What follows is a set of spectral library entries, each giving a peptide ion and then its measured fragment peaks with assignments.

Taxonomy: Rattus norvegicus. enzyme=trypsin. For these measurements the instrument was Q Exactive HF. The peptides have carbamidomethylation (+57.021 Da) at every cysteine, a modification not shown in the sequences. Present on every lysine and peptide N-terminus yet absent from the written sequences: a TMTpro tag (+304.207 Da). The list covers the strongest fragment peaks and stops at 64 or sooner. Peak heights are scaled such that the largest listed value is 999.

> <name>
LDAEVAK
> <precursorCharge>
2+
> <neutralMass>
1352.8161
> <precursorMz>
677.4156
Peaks
110.071 <57>
120.081 <14>
173.149 <15>
175.119 <12>
179.170 <14>
230.170 <140>
232.177 <35>
233.180 <48>
248.194 <12>
305.214 <118> cleaved tag
323.225 <64>
338.683 <10>
376.288 <12>
388.288 <43>
390.303 <50> a1+
404.283 <27>
418.298 <108> b1+
440.282 <30>
451.320 <202> y1+
465.244 <11>
522.357 <179> y2+
533.325 <201> b2+
576.367 <12> a3+
578.331 <16>
580.360 <10>
604.363 <66> b3+
621.425 <104> y3+
661.458 <11>
693.379 <21>
705.410 <42> a4+
709.403 <10>
733.405 <279> b4+
747.394 <49>
750.468 <55> y4+
781.413 <10>
804.479 <37> y5-NH3+
818.432 <31>
821.505 <149> y5+
832.473 <212> b5+
875.516 <11> a6+
889.484 <11>
903.510 <167> b6+
921.521 <20>
936.531 <105> y6+
961.515 <13>
969.542 <14>
1021.559 <21>
1049.616 <62>
1121.650 <37>
1124.661 <64>
1158.614 <20>
1163.663 <11>
1166.668 <14>
1175.671 <62>
1178.680 <17>
1180.687 <62>
1192.685 <603>
1196.697 <180>
1198.703 <583>
1335.813 <19>
1348.720 <14>
1353.732 <23>
1353.823 <999> p+
1509.860 <11>
Confidence in the match: almost certain

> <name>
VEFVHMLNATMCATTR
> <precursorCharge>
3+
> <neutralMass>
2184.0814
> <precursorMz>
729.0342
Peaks
110.071 <999> Imm-H
120.081 <82> Imm-F
136.076 <23>
159.092 <25>
175.119 <84> y1+
193.108 <41>
230.170 <26>
269.107 <55> internal HM
305.214 <22> cleaved tag
364.180 <23>
404.283 <56> b1+
448.251 <23> y4+
451.320 <44>
458.262 <27>
533.325 <178> b2+
608.281 <53> y5+
638.384 <20>
652.399 <57> a3+
679.391 <34>
680.393 <551> b3+
739.322 <89> y6+
751.467 <102> a4+
766.442 <58>
778.459 <61>
779.462 <961> b4+
819.393 <22>
840.369 <171> y7+
888.525 <74> a5+
911.406 <178> y8+
916.520 <538> b5+
952.520 <27>
962.562 <20>
963.566 <40>
991.397 <20>
1008.424 <48> y9-NH3+
1013.482 <30>
1019.566 <20> a6+
1025.450 <468> y9+
1036.417 <65>
1047.561 <111> b6+
1064.607 <19>
1065.525 <24>
1094.510 <32>
1121.508 <39> y10-NH3+
1138.534 <498> y10+
1149.501 <51>
1160.645 <39> b7+
1227.607 <22>
1252.547 <37> y11-NH3+
1261.713 <25>
1269.574 <373> y11+
1274.686 <56> b8+
1278.606 <23>
1282.622 <33>
1284.625 <20>
1296.632 <403>
1301.648 <511>
1324.629 <46>
1345.725 <41> b9+
1406.633 <182> y12+
1428.763 <36> b10-H2O+
1438.749 <20>
1456.766 <782>
1505.701 <28> y13+
Confidence in the match: almost certain

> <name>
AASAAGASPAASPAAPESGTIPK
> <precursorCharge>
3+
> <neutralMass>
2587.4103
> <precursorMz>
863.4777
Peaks
141.102 <60> internal PA-CO
169.097 <130> internal PA
185.092 <20> internal SP
199.107 <23> internal PE-CO
227.102 <56> internal PE
230.170 <22>
238.118 <15> internal ASP-H2O
240.134 <125> internal PAA
256.130 <77> internal ASP
299.171 <26>
305.214 <23> cleaved tag
309.156 <50>
314.134 <33> internal PES
327.166 <109> internal ASPA
376.251 <36> b1+
388.288 <21>
414.198 <17>
437.240 <39>
447.288 <36> b2+
451.320 <55> y1+
454.193 <92>
466.229 <15> internal PAAPE
472.203 <35> internal PESGT
495.254 <19> internal PAASPA
534.320 <40> b3+
539.281 <20>
547.370 <30>
548.372 <999> y2+
557.292 <21>
566.289 <17>
567.277 <53>
585.287 <32> internal PESGTI
587.347 <21> b4-H2O+
605.357 <111> b4+
661.457 <75> y3+
676.394 <175> b5+
693.320 <30>
733.416 <200> b6+
762.504 <31> y4+
776.459 <29> a7+
804.453 <350> b7+
806.403 <18>
819.526 <63> y5+
824.415 <15>
873.474 <129> b8-H2O+
891.485 <599> b8+
906.557 <68> y6+
970.527 <43> b9-H2O+
1035.600 <16> y7+
1041.566 <25> b10-H2O+
1059.575 <147> b10+
1114.643 <54> y8-H2O+
1130.612 <113> b11+
1132.653 <304> y8+
1189.650 <31> a12+
1199.634 <67> b12-H2O+
1203.689 <32> y9+
1217.644 <178> b12+
1296.688 <24> b13-H2O+
1367.728 <22> b14-H2O+
1371.780 <80> y11+
1385.734 <53> b14+
1438.764 <18> b15-H2O+
1456.771 <50> b15+
Confidence in the match: almost certain

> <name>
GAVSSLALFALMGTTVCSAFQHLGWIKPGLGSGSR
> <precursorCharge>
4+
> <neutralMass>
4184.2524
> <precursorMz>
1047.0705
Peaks
120.081 <187> Imm-F
136.076 <54>
138.055 <85>
144.102 <83>
155.081 <87> internal PG
175.119 <93> y1+
204.087 <66>
227.103 <75>
268.165 <49> internal PGL
298.140 <66>
305.214 <51> cleaved tag
332.127 <66>
348.257 <69>
356.146 <62>
369.213 <53>
447.155 <69>
451.320 <278>
532.341 <58> b3+
538.352 <110>
588.379 <51>
601.228 <77>
651.436 <82>
670.384 <54>
688.395 <102> b5-H2O+
706.406 <128> b5+
730.384 <281> y8+
735.448 <98>
801.478 <235> b6-H2O+
819.489 <280> b6+
890.526 <999> b7+
933.500 <58>
1003.611 <574> b8+
1029.617 <84>
1038.534 <191>
1124.564 <64>
1150.679 <295> b9+
1162.685 <107> y9+
1167.584 <126>
1221.716 <256> b10+
1266.646 <99>
1518.298 <72> y26++
1518.883 <124> y12+
1544.762 <117>
1550.796 <159>
1608.759 <134>
1631.956 <111> y13+
1663.881 <73>
1734.916 <63>
1769.015 <132> y14+
1961.012 <454>
2202.214 <75> y18+
2325.161 <66>
2362.242 <206> y19+
2425.207 <49>
2461.309 <136> y20+
2562.356 <177> y21+
2663.406 <153> y22+
2692.360 <65>
2702.408 <101> y23-H2O+
2720.427 <536> y23+
2833.440 <77> y24-H2O+
2851.467 <406> y24+
2964.550 <190> y25+
3182.657 <97> y27+
Confidence in the match: almost certain